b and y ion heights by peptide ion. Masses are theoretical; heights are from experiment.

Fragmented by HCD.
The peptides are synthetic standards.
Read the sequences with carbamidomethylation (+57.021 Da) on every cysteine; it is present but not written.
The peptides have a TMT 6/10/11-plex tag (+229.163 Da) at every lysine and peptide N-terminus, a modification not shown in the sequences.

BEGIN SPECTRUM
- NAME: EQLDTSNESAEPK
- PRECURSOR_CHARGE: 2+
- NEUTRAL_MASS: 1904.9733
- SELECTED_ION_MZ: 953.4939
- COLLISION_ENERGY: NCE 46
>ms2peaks
> 359.213 88.0 = b1
> 376.276 29.0 = y1
> 473.328 100.0 = y2
> 487.271 76.0 = b2
> 600.355 19.0 = b3
> 602.371 3.0 = y3
> 673.408 3.0 = y4
> 715.382 69.0 = b4
> 760.440 4.0 = y5
> 816.430 11.0 = b5
> 889.483 1.0 = y6
> 903.462 7.0 = b6
> 1017.505 9.0 = b7
> 1146.548 6.0 = b8
> 1233.580 3.0 = b9
END SPECTRUM

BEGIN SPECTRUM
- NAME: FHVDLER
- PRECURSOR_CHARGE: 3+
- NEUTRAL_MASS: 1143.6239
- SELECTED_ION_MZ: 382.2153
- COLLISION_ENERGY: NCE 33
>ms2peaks
> 175.119 41.0 = y1
> 257.652 32.0 = b2++
> 304.162 12.0 = y2
> 307.187 2.0 = b3++
> 364.700 26.0 = b4++
> 377.239 100.0 = b1
> 384.704 6.0 = y6++
> 417.246 61.0 = y3
> 514.298 82.0 = b2
> 532.273 99.0 = y4
> 631.341 32.0 = y5
> 728.393 3.0 = b4
> 768.400 2.0 = y6
END SPECTRUM

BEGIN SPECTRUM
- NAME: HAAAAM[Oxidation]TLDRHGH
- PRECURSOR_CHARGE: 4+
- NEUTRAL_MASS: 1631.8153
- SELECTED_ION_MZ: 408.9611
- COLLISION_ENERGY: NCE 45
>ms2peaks
> 156.077 38.0 = y1
> 184.118 31.0 = b1++
> 213.098 21.0 = y2
> 219.637 19.0 = b2++
> 253.633 2.0 = y4++
> 255.155 17.0 = b3++
> 290.674 8.0 = b4++
> 311.146 2.0 = y5++
> 326.192 1.0 = b5++
> 350.157 5.0 = y3
> 367.229 100.0 = b1
> 367.688 2.0 = y6++
> 418.212 2.0 = y7++
> 438.266 34.0 = b2
> 506.258 8.0 = y4
> 509.303 17.0 = b3
> 580.340 8.0 = b4
> 621.285 8.0 = y5
> 651.378 2.0 = b5
> 734.369 6.0 = y6
> 835.417 5.0 = y7
END SPECTRUM

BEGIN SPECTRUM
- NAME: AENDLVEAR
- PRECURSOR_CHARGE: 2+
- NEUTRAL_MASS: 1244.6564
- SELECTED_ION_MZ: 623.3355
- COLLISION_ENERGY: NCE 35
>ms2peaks
> 175.119 45.0 = y1
> 246.156 100.0 = y2
> 301.207 12.0 = b1
> 375.199 6.0 = y3
> 430.250 10.0 = b2
> 544.293 7.0 = b3
> 587.351 54.0 = y5
> 659.320 78.0 = b4
> 772.404 45.0 = b5
> 816.421 10.0 = y7
> 871.472 30.0 = b6
> 945.464 8.0 = y8
> 1000.515 35.0 = b7
> 1071.552 10.0 = b8
END SPECTRUM